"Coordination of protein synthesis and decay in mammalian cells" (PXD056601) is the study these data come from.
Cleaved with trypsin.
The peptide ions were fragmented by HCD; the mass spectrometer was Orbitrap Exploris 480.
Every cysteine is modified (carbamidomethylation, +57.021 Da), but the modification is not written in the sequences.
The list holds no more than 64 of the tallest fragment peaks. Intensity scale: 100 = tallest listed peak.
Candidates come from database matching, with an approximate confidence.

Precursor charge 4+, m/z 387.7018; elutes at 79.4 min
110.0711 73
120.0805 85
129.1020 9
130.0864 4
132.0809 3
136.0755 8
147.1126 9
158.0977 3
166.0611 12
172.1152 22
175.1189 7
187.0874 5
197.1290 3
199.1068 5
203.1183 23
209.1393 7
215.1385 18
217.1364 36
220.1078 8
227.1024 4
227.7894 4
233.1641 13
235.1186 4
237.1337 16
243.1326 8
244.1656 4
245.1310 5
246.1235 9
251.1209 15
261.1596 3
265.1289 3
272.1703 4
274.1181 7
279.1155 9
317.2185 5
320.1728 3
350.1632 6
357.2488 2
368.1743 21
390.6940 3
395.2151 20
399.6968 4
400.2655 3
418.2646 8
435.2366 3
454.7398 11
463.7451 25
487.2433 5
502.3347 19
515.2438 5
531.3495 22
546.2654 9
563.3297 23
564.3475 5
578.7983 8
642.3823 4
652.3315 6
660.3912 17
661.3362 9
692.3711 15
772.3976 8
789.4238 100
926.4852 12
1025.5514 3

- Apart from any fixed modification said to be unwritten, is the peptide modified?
  No, there is none to report.

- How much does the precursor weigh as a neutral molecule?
  It comes to 1546.778 Da, via (m/z − 1.00728) × 4.

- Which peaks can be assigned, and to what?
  {"y6": 789.4238, "imm(F)": 120.0805, "imm(H)": 110.0711, "a2": 217.1364, "y7++": 463.7451, "y4": 563.3297, "MVH internal": 368.1743, "y6++": 395.2151, "VH internal": 237.1337, "y5": 692.3711, "FM-CO internal": 251.1209, "LF-CO internal": 233.1641, "y7": 926.4852, "y7-H2O++": 454.7398, "PEYR internal": 546.2654, "y1": 147.1126, "FM internal": 279.1155, "y1-H2O": 129.1020, "y9++": 578.7983, "imm(Y)": 136.0755, "y6-NH3": 772.3976, "VH-CO internal": 209.1393, "y10++": 652.3315, "b2": 245.1310, "PE-CO internal": 199.1068, "FMVH internal": 515.2438, "y2": 244.1656, "HP internal": 235.1186, "y1-NH3": 130.0864, "PE internal": 227.1024, "LF internal": 261.1596, "YR internal": 320.1728, "y3": 400.2655, "y8": 1025.5514}

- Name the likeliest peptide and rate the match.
  MLFMVHPEYRPK [0.99]

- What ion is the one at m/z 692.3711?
  m/z 692.3711, ion y5, the last 5 residues (EYRPK), charge 1+.

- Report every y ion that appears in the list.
  y1, y2, y3, y4, y5, y6, y7, y8, y9 and y10.